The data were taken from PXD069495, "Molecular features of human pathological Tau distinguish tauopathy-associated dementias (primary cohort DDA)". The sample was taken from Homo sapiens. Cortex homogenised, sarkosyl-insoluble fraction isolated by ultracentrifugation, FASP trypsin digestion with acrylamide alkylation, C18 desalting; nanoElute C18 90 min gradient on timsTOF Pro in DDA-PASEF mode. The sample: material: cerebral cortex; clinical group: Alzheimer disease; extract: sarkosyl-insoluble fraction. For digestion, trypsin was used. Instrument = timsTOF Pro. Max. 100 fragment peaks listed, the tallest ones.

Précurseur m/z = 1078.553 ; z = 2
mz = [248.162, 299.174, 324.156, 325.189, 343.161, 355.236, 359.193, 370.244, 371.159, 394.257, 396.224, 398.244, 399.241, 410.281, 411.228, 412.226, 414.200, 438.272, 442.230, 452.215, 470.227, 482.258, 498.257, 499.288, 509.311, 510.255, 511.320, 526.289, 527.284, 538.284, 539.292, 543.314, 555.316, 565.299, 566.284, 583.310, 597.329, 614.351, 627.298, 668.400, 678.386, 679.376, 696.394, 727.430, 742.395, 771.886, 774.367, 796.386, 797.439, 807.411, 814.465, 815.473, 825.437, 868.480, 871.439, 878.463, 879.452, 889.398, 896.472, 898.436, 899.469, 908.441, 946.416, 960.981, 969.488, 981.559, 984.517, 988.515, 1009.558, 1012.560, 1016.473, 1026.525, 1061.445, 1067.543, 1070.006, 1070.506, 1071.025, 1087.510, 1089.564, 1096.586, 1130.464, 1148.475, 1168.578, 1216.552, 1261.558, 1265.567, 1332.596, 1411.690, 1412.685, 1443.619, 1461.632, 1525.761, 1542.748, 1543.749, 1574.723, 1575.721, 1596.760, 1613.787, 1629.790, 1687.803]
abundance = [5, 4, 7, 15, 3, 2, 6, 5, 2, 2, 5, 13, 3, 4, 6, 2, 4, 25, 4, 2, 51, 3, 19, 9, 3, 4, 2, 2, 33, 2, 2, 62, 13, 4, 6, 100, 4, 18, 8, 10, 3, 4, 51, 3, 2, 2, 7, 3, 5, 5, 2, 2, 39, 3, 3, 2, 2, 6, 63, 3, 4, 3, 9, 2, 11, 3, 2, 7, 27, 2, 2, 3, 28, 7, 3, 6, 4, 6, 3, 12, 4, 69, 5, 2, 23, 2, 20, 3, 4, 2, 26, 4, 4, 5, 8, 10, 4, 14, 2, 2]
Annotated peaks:
- 543.31: y5
- 614.35: y6 +A
- 727.43: y7 +L
- 814.47: y8 +S
- 988.52: y9 +C[+71.0371]
- 1089.56: y10 +T
- 299.17: b3 +ALN
- 398.24: b4 +V
- 527.28: b5 +E
- 796.39: b8 +PDG
- 1067.54: b11 +TGL
- 1168.58: b12 +T
- 1542.75: b15 +C[+71.0371]SL
- 1613.79: b16 +A
- 526.29: y5-NH3
- 597.33: y6-NH3
- 797.44: y8-NH3
- 510.26: b5-NH3
- 1596.76: b16-NH3
- 370.24: a4
- 499.29: a5
- 815.47: y8 13C
- 1543.75: b15 13C
Candidate peptides:
  ALNVEPDGTGLTC[+71.0371]SLAPNIIS: 0.99
PTMs: propionamide on C13
Molecular formula: C92H154N24O33S
Intensity explained: 21%
Backbone bonds with an ion: 10 of 20
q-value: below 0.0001
From protein: Peroxiredoxin-5, mitochondrial (PRDX5, P30044)
Protein's organism: Homo sapiens
Measured neutral mass: 2155.091 Da
Cleavage: one end was not made by the enzyme
Order not fixed by the main ion series: A1-N3, P6-G8, T9-L11, P17-S21